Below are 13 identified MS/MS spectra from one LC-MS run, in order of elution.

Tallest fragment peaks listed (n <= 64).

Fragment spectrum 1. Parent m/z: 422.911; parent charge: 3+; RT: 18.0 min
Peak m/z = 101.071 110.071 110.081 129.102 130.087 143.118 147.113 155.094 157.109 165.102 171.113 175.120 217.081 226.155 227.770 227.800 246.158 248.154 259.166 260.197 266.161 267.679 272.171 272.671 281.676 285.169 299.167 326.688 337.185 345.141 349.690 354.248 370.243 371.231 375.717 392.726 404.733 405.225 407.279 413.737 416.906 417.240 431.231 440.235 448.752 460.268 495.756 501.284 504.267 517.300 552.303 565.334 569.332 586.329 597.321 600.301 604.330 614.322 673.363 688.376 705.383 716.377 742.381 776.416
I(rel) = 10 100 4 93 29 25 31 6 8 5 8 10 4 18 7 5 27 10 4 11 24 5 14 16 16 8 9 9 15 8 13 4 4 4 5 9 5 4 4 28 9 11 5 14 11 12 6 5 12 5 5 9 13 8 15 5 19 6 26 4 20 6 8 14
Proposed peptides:
#1 DRLALELHTAK	85%
#2 other	15%
Explained peaks: H immonium at 110.07, y1-H2O at 129.10, y1-NH3 at 130.09, y1 at 147.11, b5++ at 285.17, b6++ at 349.69, prec-H2O+++ at 416.91, prec-NH3+++ at 417.24, b5-NH3 at 552.30, b5 at 569.33

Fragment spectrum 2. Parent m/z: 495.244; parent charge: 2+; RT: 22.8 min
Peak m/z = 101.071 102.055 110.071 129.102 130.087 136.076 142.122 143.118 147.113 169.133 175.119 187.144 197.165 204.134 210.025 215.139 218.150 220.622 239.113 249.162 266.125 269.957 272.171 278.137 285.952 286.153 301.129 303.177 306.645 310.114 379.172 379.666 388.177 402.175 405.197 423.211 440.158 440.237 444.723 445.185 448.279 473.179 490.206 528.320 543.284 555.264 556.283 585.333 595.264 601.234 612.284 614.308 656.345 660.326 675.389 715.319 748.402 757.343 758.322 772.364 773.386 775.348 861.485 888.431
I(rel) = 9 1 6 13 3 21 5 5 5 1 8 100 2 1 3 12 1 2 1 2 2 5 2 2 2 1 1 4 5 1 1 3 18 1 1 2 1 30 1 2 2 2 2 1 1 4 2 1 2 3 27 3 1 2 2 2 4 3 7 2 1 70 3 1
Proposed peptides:
#1 TIYGDHQR	99%
Explained peaks: Q immonium at 101.07, H immonium at 110.07, Y immonium at 136.08, y1 at 175.12, a2 at 187.14, b2 at 215.14, HQ internal at 266.13, y4++ at 278.14, y2-NH3 at 286.15, y2 at 303.18, y5++ at 306.65, GDH internal at 310.11, y6-H2O++ at 379.17, y6-NH3++ at 379.67, y6++ at 388.18, y3-NH3 at 423.21, y3 at 440.24, y7++ at 444.72, YGDH internal at 473.18, y4 at 555.26, y5-NH3 at 595.26, y5 at 612.28, y6-H2O at 757.34, y6-NH3 at 758.32, y6 at 775.35, y7 at 888.43

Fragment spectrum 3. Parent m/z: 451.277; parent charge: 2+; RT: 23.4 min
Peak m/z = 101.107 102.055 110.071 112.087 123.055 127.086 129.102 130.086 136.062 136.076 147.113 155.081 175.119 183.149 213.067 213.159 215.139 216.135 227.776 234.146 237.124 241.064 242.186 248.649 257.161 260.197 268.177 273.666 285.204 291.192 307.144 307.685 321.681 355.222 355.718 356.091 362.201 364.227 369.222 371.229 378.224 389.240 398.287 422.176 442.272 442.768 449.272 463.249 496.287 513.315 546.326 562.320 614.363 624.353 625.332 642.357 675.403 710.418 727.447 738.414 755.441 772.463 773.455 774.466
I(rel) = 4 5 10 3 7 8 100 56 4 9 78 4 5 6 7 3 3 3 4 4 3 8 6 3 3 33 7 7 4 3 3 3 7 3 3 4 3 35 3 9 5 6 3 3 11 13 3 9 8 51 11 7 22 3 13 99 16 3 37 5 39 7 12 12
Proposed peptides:
#1 KRLDELK	99%
Explained peaks: a1 at 101.11, E immonium at 102.06, R-NH3 immonium at 112.09, y1-H2O at 129.10, y1-NH3 at 130.09, y1 at 147.11, y2-H2O at 242.19, b4-NH3++ at 248.65, b4++ at 257.16, y2 at 260.20, b2-NH3 at 268.18, b2 at 285.20, b5++ at 321.68, b6-H2O++ at 369.22, y3-H2O at 371.23, b6++ at 378.22, y3 at 389.24, b3 at 398.29, prec-H2O++ at 442.27, prec-NH3++ at 442.77, b4-NH3 at 496.29, b4 at 513.32, a5 at 614.36, b5-H2O at 624.35, b5-NH3 at 625.33, b5 at 642.36, a6 at 727.45, b6-NH3 at 738.41, b6 at 755.44, y6 at 773.46
Another precursor seems to contribute: KVIVTGASK/2 at m/z 451.79, with y2 at 234.15, y4 at 362.20, y5 at 463.25, y6 at 562.32, y7 at 675.40

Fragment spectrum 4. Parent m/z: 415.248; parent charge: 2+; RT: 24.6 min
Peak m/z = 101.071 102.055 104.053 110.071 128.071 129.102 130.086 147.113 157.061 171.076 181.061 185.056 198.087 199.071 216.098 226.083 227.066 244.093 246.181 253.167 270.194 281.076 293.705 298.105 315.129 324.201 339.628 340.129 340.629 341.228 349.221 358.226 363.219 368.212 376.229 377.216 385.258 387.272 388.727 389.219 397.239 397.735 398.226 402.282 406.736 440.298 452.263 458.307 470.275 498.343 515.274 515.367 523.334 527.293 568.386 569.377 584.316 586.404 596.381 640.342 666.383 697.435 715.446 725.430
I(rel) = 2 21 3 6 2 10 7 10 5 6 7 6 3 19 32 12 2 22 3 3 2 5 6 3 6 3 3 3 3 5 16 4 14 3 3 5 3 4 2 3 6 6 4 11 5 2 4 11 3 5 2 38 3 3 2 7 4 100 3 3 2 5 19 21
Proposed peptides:
#1 NEALRVK	99%
Explained peaks: E immonium at 102.06, y1-H2O at 129.10, y1-NH3 at 130.09, y1 at 147.11, a2 at 216.10, b2-H2O at 226.08, b2-NH3 at 227.07, b2 at 244.09, y2 at 246.18, LR internal at 270.19, y5++ at 293.71, b3-NH3 at 298.11, b3 at 315.13, ALR internal at 341.23, y6-H2O++ at 349.22, y6++ at 358.23, y3-NH3 at 385.26, y3 at 402.28, prec-NH3++ at 406.74, ALRV internal at 440.30, EALR internal at 470.28, y4-NH3 at 498.34, y4 at 515.37, y5-NH3 at 569.38, b5 at 584.32, y5 at 586.40, y6-H2O at 697.44, y6 at 715.45

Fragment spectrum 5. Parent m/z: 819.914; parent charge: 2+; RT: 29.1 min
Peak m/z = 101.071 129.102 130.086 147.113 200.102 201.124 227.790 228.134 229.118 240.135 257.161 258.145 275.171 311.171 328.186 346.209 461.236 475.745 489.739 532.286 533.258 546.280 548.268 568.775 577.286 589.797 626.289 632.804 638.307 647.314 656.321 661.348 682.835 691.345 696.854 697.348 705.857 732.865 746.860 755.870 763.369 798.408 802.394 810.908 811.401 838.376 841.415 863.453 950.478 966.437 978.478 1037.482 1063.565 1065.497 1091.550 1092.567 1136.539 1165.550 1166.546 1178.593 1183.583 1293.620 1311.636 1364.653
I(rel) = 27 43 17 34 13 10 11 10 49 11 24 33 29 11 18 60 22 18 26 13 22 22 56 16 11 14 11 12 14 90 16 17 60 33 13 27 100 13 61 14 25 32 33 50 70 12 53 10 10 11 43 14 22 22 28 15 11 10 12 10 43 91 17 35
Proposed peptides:
#1 IDVQGGRDHLSDAQK	99%
Explained peaks: Q immonium at 101.07, y1-H2O at 129.10, y1-NH3 at 130.09, y1 at 147.11, AQ internal at 200.10, a2 at 201.12, VQ internal at 228.13, b2 at 229.12, y2-H2O at 257.16, y2-NH3 at 258.15, y2 at 275.17, b3 at 328.19, y3 at 346.21, y4 at 461.24, b9++ at 489.74, b10++ at 546.28, y5 at 548.27, b11++ at 589.80, b12-H2O++ at 638.31, b12++ at 647.31, y12++ at 656.32, y6 at 661.35, b13++ at 682.84, y13-H2O++ at 696.85, y13-NH3++ at 697.35, y13++ at 705.86, b14++ at 746.86, y14++ at 763.37, y7 at 798.41, prec-H2O++ at 810.91, prec-NH3++ at 811.40, b8 at 841.42, a9 at 950.48, b9 at 978.48, a10 at 1063.57, b10 at 1091.55, y11-NH3 at 1166.55, b11 at 1178.59, y11 at 1183.58, b12 at 1293.62, y12 at 1311.64, b13 at 1364.65

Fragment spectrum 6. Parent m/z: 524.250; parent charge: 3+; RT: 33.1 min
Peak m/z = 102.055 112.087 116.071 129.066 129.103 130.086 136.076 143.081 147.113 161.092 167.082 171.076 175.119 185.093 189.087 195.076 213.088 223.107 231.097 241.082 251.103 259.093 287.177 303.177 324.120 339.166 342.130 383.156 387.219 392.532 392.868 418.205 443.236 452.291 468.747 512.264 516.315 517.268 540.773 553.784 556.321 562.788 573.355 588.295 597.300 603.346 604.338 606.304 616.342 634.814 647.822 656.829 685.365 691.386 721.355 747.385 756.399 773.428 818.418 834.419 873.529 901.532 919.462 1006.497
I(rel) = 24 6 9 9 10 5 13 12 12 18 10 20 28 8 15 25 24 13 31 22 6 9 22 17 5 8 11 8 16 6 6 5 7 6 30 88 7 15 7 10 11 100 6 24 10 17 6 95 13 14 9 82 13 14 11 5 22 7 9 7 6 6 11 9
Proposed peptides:
#1 EETSTSYAELRER	99%
Explained peaks: a1 at 102.06, R-NH3 immonium at 112.09, Y immonium at 136.08, TS-CO internal at 161.09, TS-H2O internal at 171.08, y1 at 175.12, TS internal at 189.09, SY-CO internal at 223.11, a2 at 231.10, b2-H2O at 241.08, SY internal at 251.10, b2 at 259.09, y4++ at 287.18, b3-H2O at 342.13, y6++ at 387.22, y3-NH3 at 443.24, y7++ at 468.75, y8++ at 512.26, y9-H2O++ at 553.78, y4-NH3 at 556.32, y9++ at 562.79, y10-H2O++ at 597.30, y10++ at 606.30, y11-H2O++ at 647.82, y11++ at 656.83, y5-NH3 at 685.37, y12++ at 721.36, y6-NH3 at 756.40, y6 at 773.43, y7-NH3 at 919.46, y8-NH3 at 1006.50

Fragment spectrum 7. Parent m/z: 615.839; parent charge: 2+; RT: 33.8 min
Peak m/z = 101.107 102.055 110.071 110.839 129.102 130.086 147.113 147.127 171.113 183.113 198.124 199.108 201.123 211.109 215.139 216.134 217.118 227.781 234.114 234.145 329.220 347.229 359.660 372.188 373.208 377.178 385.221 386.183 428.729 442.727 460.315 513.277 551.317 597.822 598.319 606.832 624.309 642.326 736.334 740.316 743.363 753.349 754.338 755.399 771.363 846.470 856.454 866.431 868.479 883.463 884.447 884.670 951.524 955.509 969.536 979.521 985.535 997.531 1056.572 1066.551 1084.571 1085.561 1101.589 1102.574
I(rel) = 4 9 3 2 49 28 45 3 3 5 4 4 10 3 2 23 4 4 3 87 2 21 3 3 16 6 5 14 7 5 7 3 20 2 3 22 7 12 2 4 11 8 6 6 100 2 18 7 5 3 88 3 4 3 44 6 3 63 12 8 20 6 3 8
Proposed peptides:
#1 EVREQELLSK	99%
Explained peaks: K immonium at 101.11, a1 at 102.06, y1-H2O at 129.10, y1-NH3 at 130.09, y1 at 147.11, a2 at 201.12, b2-H2O at 211.11, y2-H2O at 216.13, y2-NH3 at 217.12, y2 at 234.15, y3-H2O at 329.22, y3 at 347.23, b6-H2O++ at 377.18, b3 at 385.22, b6++ at 386.18, b7++ at 442.73, y4 at 460.32, VREQ internal at 513.28, y9++ at 551.32, prec-H2O++ at 606.83, b5-H2O at 624.31, b5 at 642.33, a6 at 743.36, b6-H2O at 753.35, b6-NH3 at 754.34, b6 at 771.36, a7 at 856.45, b7-H2O at 866.43, b7 at 884.45, a8 at 969.54, b8-H2O at 979.52, y8-NH3 at 985.54, b8 at 997.53, a9 at 1056.57, b9-H2O at 1066.55, b9 at 1084.57

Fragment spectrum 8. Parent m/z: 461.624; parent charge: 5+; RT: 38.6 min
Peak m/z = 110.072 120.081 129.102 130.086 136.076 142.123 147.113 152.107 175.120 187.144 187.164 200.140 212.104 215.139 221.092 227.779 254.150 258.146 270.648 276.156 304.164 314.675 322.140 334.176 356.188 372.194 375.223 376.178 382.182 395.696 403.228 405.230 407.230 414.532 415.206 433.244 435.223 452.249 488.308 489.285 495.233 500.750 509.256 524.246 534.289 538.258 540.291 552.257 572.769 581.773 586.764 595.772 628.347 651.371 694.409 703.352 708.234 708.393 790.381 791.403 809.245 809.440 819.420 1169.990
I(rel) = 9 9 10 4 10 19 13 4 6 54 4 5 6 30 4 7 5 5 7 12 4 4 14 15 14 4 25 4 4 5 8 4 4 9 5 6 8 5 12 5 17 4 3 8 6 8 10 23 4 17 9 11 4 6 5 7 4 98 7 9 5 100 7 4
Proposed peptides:
#1 WRRPDYDGGSPNLSYHVER	99%
Explained peaks: H immonium at 110.07, Y immonium at 136.08, y1 at 175.12, y4++ at 270.65, y2 at 304.16, b5++ at 356.19, y9+++ at 372.19, y6++ at 395.70, y3 at 403.23, b7++ at 495.23, y8-NH3++ at 500.75, y8++ at 509.26, y4 at 540.29, b9++ at 552.26, b10-H2O++ at 586.76, b10++ at 595.77, y5 at 703.35, y6 at 790.38
Another precursor seems to contribute: LTGYIVEK/2 at m/z 461.77, with y1 at 147.11, b2 at 215.14, y2 at 276.16, y3 at 375.22, b4 at 435.22, y4 at 488.31, y5 at 651.37, y6 at 708.39, y7 at 809.44

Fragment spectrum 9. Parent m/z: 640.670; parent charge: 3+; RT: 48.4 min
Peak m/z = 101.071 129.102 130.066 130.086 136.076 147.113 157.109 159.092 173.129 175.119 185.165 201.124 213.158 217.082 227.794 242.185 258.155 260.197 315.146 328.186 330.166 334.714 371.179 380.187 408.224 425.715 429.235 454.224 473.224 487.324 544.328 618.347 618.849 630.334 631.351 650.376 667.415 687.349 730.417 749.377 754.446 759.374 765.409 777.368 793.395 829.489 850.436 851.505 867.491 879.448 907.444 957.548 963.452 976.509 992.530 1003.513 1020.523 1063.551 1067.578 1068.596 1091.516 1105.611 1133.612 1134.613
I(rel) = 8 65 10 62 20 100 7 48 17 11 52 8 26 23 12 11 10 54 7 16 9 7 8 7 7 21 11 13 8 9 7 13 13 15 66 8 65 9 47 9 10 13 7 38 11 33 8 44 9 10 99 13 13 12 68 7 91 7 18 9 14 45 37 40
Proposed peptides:
#1 RETTSTTWQVVSQAVAR	90%
Explained peaks: Q immonium at 101.07, y1-H2O at 157.11, W immonium at 159.09, y1 at 175.12, a2 at 258.16, b7-H2O++ at 380.19, b8-H2O++ at 473.22, y6 at 631.35, y7 at 730.42, a7 at 749.38, b7 at 777.37, y8 at 829.49, y9 at 957.55, b8 at 963.45, b9 at 1091.52
Another precursor seems to contribute: RTPFGAYGGLLK/2 at m/z 640.36, with y1 at 147.11, y2 at 260.20, y5 at 487.32, b6 at 630.33, b7 at 793.40, b9 at 907.44, b10 at 1020.52, b11 at 1133.61

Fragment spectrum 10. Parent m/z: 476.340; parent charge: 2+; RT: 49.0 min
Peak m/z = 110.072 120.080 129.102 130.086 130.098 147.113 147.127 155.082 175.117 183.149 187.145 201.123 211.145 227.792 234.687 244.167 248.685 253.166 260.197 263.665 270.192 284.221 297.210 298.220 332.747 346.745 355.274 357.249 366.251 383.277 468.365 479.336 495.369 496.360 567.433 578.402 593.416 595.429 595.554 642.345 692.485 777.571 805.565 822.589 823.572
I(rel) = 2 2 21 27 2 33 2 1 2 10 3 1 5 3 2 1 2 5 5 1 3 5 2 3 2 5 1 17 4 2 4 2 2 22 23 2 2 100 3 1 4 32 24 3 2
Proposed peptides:
#1 LRIIVPLK	99%
Explained peaks: y1-H2O at 129.10, y1-NH3 at 130.09, y1 at 147.11, PL-CO internal at 183.15, PL internal at 211.15, b4++ at 248.69, b2-NH3 at 253.17, y2 at 260.20, b2 at 270.19, b5++ at 298.22, b6++ at 346.75, y3 at 357.25, b3-NH3 at 366.25, b3 at 383.28, a4 at 468.37, b4-NH3 at 479.34, b4 at 496.36, a5 at 567.43, b5-NH3 at 578.40, b5 at 595.43, b6 at 692.49, a7 at 777.57, b7 at 805.57

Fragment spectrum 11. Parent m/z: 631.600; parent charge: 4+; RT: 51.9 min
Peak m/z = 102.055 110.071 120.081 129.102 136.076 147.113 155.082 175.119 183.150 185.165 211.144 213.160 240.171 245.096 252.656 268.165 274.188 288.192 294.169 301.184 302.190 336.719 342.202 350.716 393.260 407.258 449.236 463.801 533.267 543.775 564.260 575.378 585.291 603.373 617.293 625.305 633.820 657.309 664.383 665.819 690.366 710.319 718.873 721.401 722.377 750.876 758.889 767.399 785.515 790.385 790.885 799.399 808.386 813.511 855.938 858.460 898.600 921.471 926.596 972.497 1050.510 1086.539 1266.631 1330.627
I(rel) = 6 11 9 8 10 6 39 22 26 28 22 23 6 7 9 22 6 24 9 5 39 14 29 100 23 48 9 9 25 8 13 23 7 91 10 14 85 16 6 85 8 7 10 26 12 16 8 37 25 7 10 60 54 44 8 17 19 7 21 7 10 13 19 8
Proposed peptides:
#1 HRIPVPILPGLPM(ox)NNHGNYIVR	99%
Explained peaks: H immonium at 110.07, Y immonium at 136.08, PG internal at 155.08, y1 at 175.12, IP-CO internal at 183.15, IV-CO internal at 185.17, IP internal at 211.14, IV internal at 213.16, PM(ox) internal at 245.10, b4++ at 252.66, LPG internal at 268.17, y2 at 274.19, b2 at 294.17, b5++ at 302.19, b6-NH3++ at 342.20, b6++ at 350.72, b8++ at 463.80, y14+++ at 533.27, y9++ at 543.78, a5 at 575.38, y10-CH4SO++ at 585.29, b5 at 603.37, y10++ at 617.29, y11-CH4SO++ at 633.82, y11-NH3++ at 657.31, y5 at 664.38, y11++ at 665.82, y13-CH4SO++ at 718.87, y6 at 721.40, y13++ at 750.88, y14-CH4SO++ at 767.40, a7 at 785.52, y14-NH3++ at 790.89, y14++ at 799.40, b7 at 813.51, y15++ at 855.94, y7 at 858.46, a8 at 898.60, b8 at 926.60, y8 at 972.50, y9 at 1086.54, y11-CH4SO at 1266.63, y11 at 1330.63

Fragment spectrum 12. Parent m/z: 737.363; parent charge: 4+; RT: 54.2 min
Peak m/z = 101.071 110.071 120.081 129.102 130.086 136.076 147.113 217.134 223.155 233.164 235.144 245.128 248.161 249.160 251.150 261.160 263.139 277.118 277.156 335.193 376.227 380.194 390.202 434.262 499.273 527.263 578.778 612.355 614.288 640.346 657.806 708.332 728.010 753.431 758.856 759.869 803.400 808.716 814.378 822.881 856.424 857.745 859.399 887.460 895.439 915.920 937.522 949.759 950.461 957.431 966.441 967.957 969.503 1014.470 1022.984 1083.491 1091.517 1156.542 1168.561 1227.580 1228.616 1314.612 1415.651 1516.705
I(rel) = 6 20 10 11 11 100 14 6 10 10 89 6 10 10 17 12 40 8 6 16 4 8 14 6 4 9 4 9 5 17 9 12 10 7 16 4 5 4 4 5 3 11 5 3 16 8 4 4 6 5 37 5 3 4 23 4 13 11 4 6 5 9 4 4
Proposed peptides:
#1 VYLFELHITDAQTTSAGGYRC(cam)EVSTK	99%
Explained peaks: Q immonium at 101.07, H immonium at 110.07, F immonium at 120.08, y1-H2O at 129.10, y1-NH3 at 130.09, Y immonium at 136.08, y1 at 147.11, LH-CO internal at 223.16, LF-CO internal at 233.16, a2 at 235.14, b2-H2O at 245.13, y2 at 248.16, YL-CO internal at 249.16, LH internal at 251.15, LF internal at 261.16, b2 at 263.14, FE internal at 277.12, YL internal at 277.16, y3 at 335.19, b3 at 376.23, ELH internal at 380.19, LFE internal at 390.20, y4 at 434.26, b8-H2O++ at 499.27, FELH internal at 527.26, y10++ at 578.78, y11++ at 614.29, y12++ at 657.81, y13++ at 708.33, y20+++ at 728.01, y14++ at 758.86, y22+++ at 808.72, y15-NH3++ at 814.38, y15++ at 822.88, y23+++ at 857.75, y24+++ at 895.44, y17++ at 915.92, y18-H2O++ at 957.43, y18++ at 966.44, y19-NH3++ at 1014.47, y19++ at 1022.98, y20++ at 1091.52, y10 at 1156.54, y11 at 1227.58, y12 at 1314.61, y13 at 1415.65, y14 at 1516.71

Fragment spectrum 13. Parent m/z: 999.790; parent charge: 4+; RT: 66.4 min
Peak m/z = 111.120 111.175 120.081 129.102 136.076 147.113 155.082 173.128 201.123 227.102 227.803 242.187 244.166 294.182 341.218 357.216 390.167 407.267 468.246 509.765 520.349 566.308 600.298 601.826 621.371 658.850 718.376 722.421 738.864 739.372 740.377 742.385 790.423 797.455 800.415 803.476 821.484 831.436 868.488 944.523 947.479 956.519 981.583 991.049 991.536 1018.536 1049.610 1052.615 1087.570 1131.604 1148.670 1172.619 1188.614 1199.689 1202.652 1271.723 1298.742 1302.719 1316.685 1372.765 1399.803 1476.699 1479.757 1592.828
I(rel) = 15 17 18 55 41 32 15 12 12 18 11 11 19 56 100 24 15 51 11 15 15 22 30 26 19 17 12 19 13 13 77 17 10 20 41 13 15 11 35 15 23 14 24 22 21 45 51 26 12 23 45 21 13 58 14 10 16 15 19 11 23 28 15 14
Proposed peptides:
#1 TVAVHLTVLDVPGPPTGPINILDVTPEYMTISWQPPK	90%
Explained peaks: y1-H2O at 129.10, Y immonium at 136.08, y1 at 147.11, a2 at 173.13, b2 at 201.12, y2 at 244.17, y3 at 341.22, PEY internal at 390.17, b6 at 621.37, b7 at 722.42, y12++ at 738.86, y12++ M+1 at 739.37, y6 at 742.39, b8-H2O at 803.48, b8 at 821.48, y8 at 956.52, b10 at 1049.61, y9 at 1087.57, b11 at 1148.67, b14 at 1399.80, y12 at 1476.70
Another precursor seems to contribute: KLDQDTVFALANYILFK/2 at m/z 1000.05, with b2 at 242.19, y2 at 294.18, b3 at 357.22, y3 at 407.27, y4 at 520.35, b5 at 600.30, y6 at 797.46, b7 at 800.42, y7 at 868.49, b8 at 947.48, y8 at 981.58, y9 at 1052.62, b10 at 1131.60, y10 at 1199.69, b12 at 1316.69, b13 at 1479.76, b14 at 1592.83

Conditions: Sampled organism(s): Mus musculus. Study of the PWK/PhJ mouse as a model of diet-induced steatohepatitis with cardiac dysfunction. Male and female mice housed at thermoneutral or room temperature were fed chow or Western diet, and liver and heart tissues were profiled by label-free proteomics. The proteins underwent trypsin digestion. Setup: Orbitrap Exploris 480, HCD.